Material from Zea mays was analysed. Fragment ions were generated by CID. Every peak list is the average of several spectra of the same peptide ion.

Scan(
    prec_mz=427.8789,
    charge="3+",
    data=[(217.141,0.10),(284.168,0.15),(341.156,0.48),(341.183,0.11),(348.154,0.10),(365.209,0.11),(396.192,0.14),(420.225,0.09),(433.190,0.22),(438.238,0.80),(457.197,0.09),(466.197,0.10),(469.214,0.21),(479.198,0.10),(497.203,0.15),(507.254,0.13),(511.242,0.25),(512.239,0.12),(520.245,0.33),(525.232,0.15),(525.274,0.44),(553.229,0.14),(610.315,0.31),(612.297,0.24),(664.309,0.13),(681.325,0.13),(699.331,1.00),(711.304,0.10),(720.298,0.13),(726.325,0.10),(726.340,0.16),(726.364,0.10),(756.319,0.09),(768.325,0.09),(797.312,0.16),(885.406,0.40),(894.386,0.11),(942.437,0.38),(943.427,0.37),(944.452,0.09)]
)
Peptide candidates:
#1 ELPGWSSSPGHK (near certain, 99%)
Mods: none
Share of listed intensity explained: 61%
Bonds covered: 9 of 11
Assigned peaks: y2 284.168 | y3 341.183 | y4 438.238 | y5 525.274 | y6 612.297 | y7 699.331 | y8 885.406 | y9 942.437 | y10++ 520.245 | y4-H2O 420.225 | y5-H2O 507.254 | y7-H2O 681.325 | y10-H2O++ 511.242 | internal PGW 341.156 | y9 isotope 943.427